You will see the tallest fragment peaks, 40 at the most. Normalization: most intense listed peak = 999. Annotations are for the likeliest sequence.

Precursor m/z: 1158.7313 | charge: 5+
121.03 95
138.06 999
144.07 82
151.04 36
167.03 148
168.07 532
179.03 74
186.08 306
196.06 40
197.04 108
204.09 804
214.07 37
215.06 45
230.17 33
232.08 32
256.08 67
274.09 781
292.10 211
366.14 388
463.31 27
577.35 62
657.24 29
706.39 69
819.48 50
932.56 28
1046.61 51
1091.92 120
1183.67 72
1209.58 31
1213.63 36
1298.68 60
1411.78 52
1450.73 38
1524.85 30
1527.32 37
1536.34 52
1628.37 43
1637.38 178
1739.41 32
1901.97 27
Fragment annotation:
* 138.06 = HexNAc fragment oxonium
* 144.07 = HexNAc fragment oxonium
* 168.07 = HexNAc-2H2O oxonium
* 186.08 = HexNAc-H2O oxonium
* 204.09 = HexNAc oxonium
* 230.17 = intact tag
* 366.14 = HexHexNAc oxonium
* 463.31 = y2
* 577.35 = y3
* 706.39 = y4
* 819.48 = y5
* 932.56 = y6
* 1046.61 = y7
* 1091.92 = Y1+++
* 1183.67 = y8
* 1213.63 = Y3+++
* 1298.68 = y9
* 1411.78 = y10
* 1524.85 = y11
* 1637.38 = Y1++
Plausible peptides:
  [TMT6plex]-AFENVTDLQWLILDHNLLENSK[TMT6plex] with an N-glycan of about 2718 Da, composition not settled, taking the precursor as the M+1 isotope peak	fairly high, 90%

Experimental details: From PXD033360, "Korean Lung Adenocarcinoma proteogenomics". The sample comes from Homo sapiens. Experimental condition: material: lung tissue; clinical group: never-smoker lung adenocarcinoma without EGFR or ALK alteration; extract: tryptic peptides, high-pH reversed-phase fraction, global proteome; fraction: 12. Cleaved with trypsin. The peptide ions were fragmented by HCD; the mass spectrometer was Q Exactive.